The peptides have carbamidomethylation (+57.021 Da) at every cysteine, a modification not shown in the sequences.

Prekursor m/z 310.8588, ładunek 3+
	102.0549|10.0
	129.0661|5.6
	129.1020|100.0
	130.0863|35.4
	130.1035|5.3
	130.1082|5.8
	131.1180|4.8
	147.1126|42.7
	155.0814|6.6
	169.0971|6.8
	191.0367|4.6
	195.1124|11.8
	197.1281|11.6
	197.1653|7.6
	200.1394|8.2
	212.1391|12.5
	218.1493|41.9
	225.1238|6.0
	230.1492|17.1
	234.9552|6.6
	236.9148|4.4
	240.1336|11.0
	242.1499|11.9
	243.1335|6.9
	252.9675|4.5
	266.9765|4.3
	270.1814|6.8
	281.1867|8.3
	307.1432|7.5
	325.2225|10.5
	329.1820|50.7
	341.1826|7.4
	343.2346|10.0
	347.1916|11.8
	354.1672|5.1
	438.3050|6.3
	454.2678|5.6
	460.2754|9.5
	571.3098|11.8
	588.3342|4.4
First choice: TKIQLEAK
Match probability: 99%
Other contenders: none
Error: -0.0 ppm | Precursor neutral mass: 929.555 Da
What each peak is:
- y1-18, 129.10
- y3-18, 329.18
- y1, 147.11
- y2, 218.15
- y1-17, 130.09
- b2, 230.15
- b2-18, 212.14
- IQ internal, 242.15
- y5-17, 571.31
- y3, 347.19
- b3-18, 325.22
- b3, 343.23
- imm(E), 102.05
- y4, 460.28
- y2-18, 200.14
- LE internal, 243.13
- LE-18 internal, 225.12
- b4-17, 454.27
- y1-18 isotope, 130.10
- y5, 588.33

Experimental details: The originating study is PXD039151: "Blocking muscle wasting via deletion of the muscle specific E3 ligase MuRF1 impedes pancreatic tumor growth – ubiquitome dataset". In terms of species, the sample is from Mus musculus. Digested with trypsin. Mass spectrometer Orbitrap Fusion Lumos, fragmentation HCD.